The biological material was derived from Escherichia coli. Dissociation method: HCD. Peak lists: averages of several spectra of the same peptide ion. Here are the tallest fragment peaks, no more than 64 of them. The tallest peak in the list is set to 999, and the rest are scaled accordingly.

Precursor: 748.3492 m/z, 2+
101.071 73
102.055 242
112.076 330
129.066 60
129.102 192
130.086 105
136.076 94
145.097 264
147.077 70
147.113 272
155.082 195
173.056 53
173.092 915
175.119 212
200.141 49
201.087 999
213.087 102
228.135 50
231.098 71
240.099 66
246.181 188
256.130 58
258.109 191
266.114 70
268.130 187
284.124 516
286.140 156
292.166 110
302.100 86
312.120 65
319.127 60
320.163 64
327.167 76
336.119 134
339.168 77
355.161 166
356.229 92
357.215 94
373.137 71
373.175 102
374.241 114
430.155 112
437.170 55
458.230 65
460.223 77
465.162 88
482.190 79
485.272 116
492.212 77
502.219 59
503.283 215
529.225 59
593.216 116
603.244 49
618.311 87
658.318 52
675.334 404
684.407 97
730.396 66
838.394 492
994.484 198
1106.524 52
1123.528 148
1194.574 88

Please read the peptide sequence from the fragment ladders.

With m/z 748.3492 and charge 2+, the precursor has a neutral mass of 1494.684 Da.

y-ion series, C-terminus onward, starting at 19.018 (water plus a proton):
y1 147.113: +128.095 = K
y2 246.181: +99.068 = V
y3 374.241: +128.060 = Q
y4 503.283: +129.042 = E
y5 618.311: +115.028 = D
y6 675.334: +57.023 = G
y7 838.394: +163.060 = Y
y? 994.484: +156.090 = a gap consistent with R, or G + V
y? 1123.528: +129.044 = E
y? 1194.574: +71.046 = A
Intact peptide (MH+) less the final y ion: 301.12 = a gap consistent with D + W

b ions, from the N-terminus, starting at a proton (1.007):
b2 201.087: +200.080 = a gap consistent with A + E, or C + P
b4 373.175: +172.088 = a gap consistent with A + T
b5 502.219: +129.044 = E

Between the cleavages of b 201.087 and y 1194.574, by the precursor mass: 101.04 = T

So far the sequence reads [gap 200.080]TAE[gap 156.090]YGDEQVK, with masses in place of the unread parts.

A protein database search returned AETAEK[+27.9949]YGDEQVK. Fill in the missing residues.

200.080 Da is AE, whose residues add up to 200.080.
156.090 Da is K[+27.9949], whose residues add up to 156.090.
Whole peptide: calculated 1494.684 Da, measured 1494.684.

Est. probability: 99%
Assigned peaks:
m/z 147.113: y(1)
m/z 246.181: y(2)
m/z 374.241: y(3)
m/z 503.283: y(4)
m/z 618.311: y(5)
m/z 675.334: y(6)
m/z 838.394: y(7)
m/z 994.484: y(8)
m/z 1123.528: y(9)
m/z 1194.574: y(10)
m/z 201.087: b(2)
m/z 373.175: b(4)
m/z 502.219: b(5)
m/z 129.102: y(1)-H2O
m/z 130.086: y(1)-NH3
m/z 356.229: y(3)-H2O
m/z 357.215: y(3)-NH3
m/z 485.272: y(4)-H2O
m/z 284.124: b(3)-H2O
m/z 355.161: b(4)-H2O
m/z 173.092: a(2)
m/z 173.056: int(GD)
m/z 200.141: int(QV-CO)
m/z 213.087: int(ET-H2O)
m/z 228.135: int(QV)
m/z 231.098: int(ET)
m/z 240.099: int(EQ-H2O)
m/z 258.109: int(EQ)
m/z 268.130: int(EK[+27.9949]-H2O)
m/z 286.140: int(EK[+27.9949])
m/z 292.166: int(K[+27.9949]Y-CO)
m/z 302.100: int(GDE)
m/z 320.163: int(K[+27.9949]Y)
m/z 336.119: int(YGD)
m/z 373.137: int(DEQ)
m/z 430.155: int(GDEQ)
m/z 458.230: int(TAEK[+27.9949])
m/z 465.162: int(YGDE)
m/z 492.212: int(K[+27.9949]YGD)
m/z 101.071: immonium Q
m/z 102.055: immonium E
m/z 136.076: immonium Y